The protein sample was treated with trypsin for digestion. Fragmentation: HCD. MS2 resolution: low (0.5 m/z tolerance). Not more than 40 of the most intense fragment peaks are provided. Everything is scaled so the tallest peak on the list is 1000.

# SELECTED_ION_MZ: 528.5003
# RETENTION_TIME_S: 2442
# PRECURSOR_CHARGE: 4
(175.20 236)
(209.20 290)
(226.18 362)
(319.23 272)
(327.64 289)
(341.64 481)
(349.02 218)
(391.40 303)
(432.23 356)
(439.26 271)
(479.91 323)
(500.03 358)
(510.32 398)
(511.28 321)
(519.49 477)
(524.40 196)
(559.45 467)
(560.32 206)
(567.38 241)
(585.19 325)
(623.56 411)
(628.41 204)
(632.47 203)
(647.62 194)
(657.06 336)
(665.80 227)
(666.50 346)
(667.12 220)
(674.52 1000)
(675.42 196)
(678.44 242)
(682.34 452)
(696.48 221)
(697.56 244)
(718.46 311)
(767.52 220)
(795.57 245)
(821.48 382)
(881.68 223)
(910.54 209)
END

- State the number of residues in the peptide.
  Length: 19 residues.

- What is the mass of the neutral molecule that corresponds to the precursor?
  2109.972 Da, found by subtracting 1.00728 from the m/z and multiplying the difference by 4.

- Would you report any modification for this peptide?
  Nope.

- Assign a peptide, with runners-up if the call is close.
  DKDGEHVGTVDHFDGNQLK
Match probability: 0.99

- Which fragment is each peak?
  559.45,y5
674.52,y6
821.48,y7
665.80,y12++
585.19,y16+++
623.56,y17+++
682.34,b6
341.64,b6++
391.40,b7++
628.41,y11-H2O++
226.18,b2-H2O
479.91,y8++ or b13+++
524.40,parent-H2O++++
560.32,y5 isotope
675.42,y6 isotope

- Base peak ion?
  The m/z 674.52 peak is y6, meaning the last 6 residues (DGNQLK), charge 1+.

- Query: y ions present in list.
  y5, y6, y7, y12, y16 and y17.